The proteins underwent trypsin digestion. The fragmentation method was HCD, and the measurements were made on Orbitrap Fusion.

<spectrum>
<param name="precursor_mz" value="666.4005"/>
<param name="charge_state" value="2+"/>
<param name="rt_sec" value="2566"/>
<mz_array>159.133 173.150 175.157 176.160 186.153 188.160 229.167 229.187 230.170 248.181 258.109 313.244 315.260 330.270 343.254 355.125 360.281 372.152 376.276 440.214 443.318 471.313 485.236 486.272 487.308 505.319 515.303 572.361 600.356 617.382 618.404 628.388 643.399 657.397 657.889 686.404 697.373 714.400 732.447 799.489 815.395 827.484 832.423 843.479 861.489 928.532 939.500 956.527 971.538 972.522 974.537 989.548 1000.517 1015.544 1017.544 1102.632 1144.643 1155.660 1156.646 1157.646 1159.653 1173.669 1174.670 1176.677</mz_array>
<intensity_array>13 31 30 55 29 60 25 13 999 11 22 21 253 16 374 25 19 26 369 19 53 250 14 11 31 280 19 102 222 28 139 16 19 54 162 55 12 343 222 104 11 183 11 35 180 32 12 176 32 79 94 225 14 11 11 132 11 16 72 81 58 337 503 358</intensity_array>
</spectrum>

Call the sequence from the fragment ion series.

The neutral mass is 1330.786 Da for the 2+ precursor at m/z 666.4005.

We read the y series from the C-terminus, starting from water plus a proton (19.018):
y1 376.276: +357.258 = K(+229.16)
y2 505.319: +129.043 = E
y3 618.404: +113.085 = L/I
y4 732.447: +114.043 = N
y5 861.489: +129.042 = E
y6 989.548: +128.059 = Q
The whole peptide (MH+) lies 342.25 above the last y ion, matching L/I with the terminal +229.16

Stepping through the b ions from the N-terminus, beginning from a proton (1.007):
b1 343.254: +342.247 = L/I with the terminal +229.16
b2 471.313: +128.059 = Q
b3 600.356: +129.043 = E
b4 714.400: +114.044 = N
b5 827.484: +113.084 = L/I
b6 956.527: +129.043 = E
End of the b ladder to MH+ - H2O: 357.26 = K(+229.16)

Match = (+229.16)-LQENIEK(+229.16), mass (calc.) = 1330.786 Da. The ladders do not distinguish L from I.

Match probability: 99%
Interpreted peaks: 230.170 is tag ion; 343.254 is b1; 376.276 is y1; 714.400 is b4; 505.319 is y2; 315.260 is a1; 471.313 is b2; 989.548 is y6; 732.447 is y4; 600.356 is b3; 827.484 is b5; 861.489 is y5; 956.527 is b6; 657.889 is p-NH3²⁺; 618.404 is y3; 799.489 is a5; 572.361 is a3; 972.522 is y6-NH3; 686.404 is a4; 657.397 is p-H2O²⁺; 443.318 is a2; 843.479 is y5-H2O; 971.538 is y6-H2O; 928.532 is a6; 487.308 is y2-H2O; 372.152 is int. QEN; 258.109 is int. QE; 485.236 is int. QENI; 939.500 is b6-NH3; 697.373 is b4-NH3; 486.272 is y6-H2O²⁺